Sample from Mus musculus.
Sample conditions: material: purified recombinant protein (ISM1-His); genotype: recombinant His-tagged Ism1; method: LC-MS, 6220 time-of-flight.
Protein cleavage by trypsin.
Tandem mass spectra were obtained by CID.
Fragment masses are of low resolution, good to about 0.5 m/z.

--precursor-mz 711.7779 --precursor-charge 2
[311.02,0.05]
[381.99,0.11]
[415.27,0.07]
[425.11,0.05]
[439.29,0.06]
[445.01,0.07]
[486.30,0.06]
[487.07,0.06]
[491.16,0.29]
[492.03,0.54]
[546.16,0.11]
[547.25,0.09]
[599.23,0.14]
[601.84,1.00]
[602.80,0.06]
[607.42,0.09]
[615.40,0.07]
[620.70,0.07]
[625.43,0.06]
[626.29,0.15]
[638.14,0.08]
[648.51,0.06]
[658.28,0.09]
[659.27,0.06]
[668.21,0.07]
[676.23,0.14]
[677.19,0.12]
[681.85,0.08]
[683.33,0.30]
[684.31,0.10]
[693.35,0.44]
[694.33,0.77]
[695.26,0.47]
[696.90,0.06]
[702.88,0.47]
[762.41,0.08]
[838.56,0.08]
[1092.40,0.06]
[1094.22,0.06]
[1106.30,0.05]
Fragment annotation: none
Putative peptide: unidentified
Neutral mass: 1421.541 Da